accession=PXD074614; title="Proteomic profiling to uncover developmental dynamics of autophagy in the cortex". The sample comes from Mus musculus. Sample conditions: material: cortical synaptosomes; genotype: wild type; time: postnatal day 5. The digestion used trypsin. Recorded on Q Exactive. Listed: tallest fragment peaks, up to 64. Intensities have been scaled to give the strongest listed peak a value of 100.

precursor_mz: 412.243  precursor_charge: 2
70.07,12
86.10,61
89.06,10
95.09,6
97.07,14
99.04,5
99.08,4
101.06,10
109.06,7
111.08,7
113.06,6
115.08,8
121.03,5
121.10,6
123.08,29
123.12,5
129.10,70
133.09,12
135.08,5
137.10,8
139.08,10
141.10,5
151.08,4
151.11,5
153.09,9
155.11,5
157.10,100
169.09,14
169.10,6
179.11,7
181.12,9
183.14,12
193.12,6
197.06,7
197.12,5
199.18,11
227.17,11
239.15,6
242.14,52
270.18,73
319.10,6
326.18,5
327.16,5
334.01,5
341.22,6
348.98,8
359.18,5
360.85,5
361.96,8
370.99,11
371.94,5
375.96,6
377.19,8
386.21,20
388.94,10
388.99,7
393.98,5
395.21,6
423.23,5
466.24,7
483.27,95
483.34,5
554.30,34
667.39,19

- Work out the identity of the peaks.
  b1 at 157.10; y5 at 483.27; b2 at 270.18; a1 at 129.10; imm L/I at 86.10; y5++ at 242.14; y6 at 554.30; y4 at 386.21; y7 at 667.39; imm P at 70.07; y5-NH3 at 466.24; b3 at 341.22; AP internal at 169.10; AP-CO internal at 141.10

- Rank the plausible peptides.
  (carb)-ILAPPGGR
Confidence in the match: highly likely, 90%